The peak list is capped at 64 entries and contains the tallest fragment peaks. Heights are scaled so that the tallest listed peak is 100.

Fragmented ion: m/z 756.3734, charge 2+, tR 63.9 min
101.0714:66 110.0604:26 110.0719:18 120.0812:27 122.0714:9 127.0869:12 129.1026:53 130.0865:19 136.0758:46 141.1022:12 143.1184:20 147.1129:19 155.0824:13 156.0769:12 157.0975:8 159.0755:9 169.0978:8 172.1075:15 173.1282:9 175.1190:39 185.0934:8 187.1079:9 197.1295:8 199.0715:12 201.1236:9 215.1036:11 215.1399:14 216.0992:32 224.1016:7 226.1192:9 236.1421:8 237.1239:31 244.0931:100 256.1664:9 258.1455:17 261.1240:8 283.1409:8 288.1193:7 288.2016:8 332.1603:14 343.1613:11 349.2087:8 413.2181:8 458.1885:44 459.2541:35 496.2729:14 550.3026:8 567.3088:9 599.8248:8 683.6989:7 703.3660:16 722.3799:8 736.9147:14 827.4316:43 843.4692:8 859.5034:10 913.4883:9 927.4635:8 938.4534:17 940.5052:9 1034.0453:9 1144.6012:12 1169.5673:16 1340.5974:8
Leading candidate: (+57.02)-ADVDVQPYAFTTK - 70%
Observed mass: 1510.732 Da
Interpreted peaks:
244.0931,b2
101.0714,a1
129.1026,y1-H2O
136.0758,immonium Y
458.1885,b4
827.4316,y7
216.0992,a2
120.0812,immonium F
147.1129,y1
130.0865,y1-NH3
938.4534,y8-NH3
332.1603,internal PYA
496.2729,y4
343.1613,b3
215.1036,internal DV
567.3088,y5
187.1079,internal DV-CO
226.1192,internal QP
261.1240,internal PY
349.2087,y3

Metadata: The study covers Escherichia coli and Homo sapiens. The study presents Orthogonal Organic Phase Separation (OOPS), a method that enriches RNA-binding proteins from the interface of an acid guanidinium-phenol-chloroform extraction, for proteomics. It is applied to human cell lines and E. coli, including UV-crosslinked versus non-crosslinked samples and a cell-cycle arrest model. UV crosslinking of cells, OOPS interface enrichment of RNA-protein complexes, RNase release of proteins, tryptic digestion; nanoLC C18 50 cm, data-dependent top-20 HCD on Q Exactive (HEK293) or Orbitrap Lumos. Recorded for this sample: strain: HEK-293; material: cells; method: Q Exactive, data-dependent HCD, unlabeled. The enzyme used for digestion was trypsin. These are HCD spectra.